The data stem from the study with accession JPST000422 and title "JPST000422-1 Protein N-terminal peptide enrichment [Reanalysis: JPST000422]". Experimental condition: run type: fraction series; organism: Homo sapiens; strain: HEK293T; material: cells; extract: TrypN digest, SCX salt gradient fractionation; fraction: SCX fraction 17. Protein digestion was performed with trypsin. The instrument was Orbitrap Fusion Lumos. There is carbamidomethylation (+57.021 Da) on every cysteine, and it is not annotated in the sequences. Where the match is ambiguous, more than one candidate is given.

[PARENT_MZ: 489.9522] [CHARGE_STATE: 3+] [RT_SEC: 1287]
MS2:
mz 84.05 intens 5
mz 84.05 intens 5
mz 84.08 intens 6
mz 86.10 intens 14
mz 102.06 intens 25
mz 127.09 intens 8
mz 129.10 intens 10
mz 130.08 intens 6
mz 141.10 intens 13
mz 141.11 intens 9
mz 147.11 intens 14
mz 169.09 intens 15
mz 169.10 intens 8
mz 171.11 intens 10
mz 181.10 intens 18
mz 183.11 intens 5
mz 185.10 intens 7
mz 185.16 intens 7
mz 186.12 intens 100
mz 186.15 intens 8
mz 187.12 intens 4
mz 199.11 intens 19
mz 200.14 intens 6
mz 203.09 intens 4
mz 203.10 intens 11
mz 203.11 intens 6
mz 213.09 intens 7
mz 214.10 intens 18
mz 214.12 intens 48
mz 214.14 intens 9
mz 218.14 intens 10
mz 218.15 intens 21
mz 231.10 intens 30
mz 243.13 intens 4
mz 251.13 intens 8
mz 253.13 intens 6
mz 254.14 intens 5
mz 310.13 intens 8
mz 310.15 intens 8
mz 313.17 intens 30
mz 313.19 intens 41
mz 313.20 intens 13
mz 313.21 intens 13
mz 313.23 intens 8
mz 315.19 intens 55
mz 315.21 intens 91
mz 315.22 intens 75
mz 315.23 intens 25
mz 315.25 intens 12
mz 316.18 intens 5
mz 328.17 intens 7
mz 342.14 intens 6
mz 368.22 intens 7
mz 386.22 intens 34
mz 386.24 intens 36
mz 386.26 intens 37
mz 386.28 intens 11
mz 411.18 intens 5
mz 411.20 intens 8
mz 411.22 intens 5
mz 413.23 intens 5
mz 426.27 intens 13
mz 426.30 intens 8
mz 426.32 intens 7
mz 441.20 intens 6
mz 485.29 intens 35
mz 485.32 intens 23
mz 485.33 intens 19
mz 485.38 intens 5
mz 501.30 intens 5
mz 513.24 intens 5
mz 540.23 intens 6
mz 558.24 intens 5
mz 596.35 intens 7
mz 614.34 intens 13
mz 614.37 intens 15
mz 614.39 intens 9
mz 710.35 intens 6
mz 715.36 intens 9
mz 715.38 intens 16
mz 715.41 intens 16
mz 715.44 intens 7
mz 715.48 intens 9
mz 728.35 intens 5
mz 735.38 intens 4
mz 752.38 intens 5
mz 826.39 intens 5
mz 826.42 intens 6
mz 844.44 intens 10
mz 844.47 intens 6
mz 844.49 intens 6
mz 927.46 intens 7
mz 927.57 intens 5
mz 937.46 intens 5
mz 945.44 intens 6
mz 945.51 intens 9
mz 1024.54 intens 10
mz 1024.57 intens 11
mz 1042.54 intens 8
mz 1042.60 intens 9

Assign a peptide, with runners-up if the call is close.
NVVLPTETEVAPAK
Estimated probability: 0.99

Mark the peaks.
- 84.05: immonium E-H2O
- 86.10: immonium L/I
- 102.06: immonium E
- 129.10: y(1)-H2O
- 130.08: y(1)-NH3
- 147.11: y(1)
- 186.12: a(2)
- 200.14: y(2)-H2O
- 214.12: b(2)
- 218.15: y(2)
- 313.19: b(3)
- 315.21: y(3)
- 386.24: y(4)
- 426.27: b(4)
- 485.32: y(5)
- 513.24: y(10)-NH3++
- 558.24: int(PTETE)
- 596.35: y(6)-H2O
- 614.34: y(6)
- 715.38: y(7)
- 735.38: b(7)-H2O
- 826.42: y(8)-H2O
- 844.44: y(8)
- 927.46: y(9)-H2O
- 945.51: y(9)
- 1024.54: y(10)-H2O
- 1042.54: y(10)

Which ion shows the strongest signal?
At m/z 186.12: a(2), corresponding to the first 2 residues (NV), charge 1+, minus CO.

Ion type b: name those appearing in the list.
b2, b3 and b4.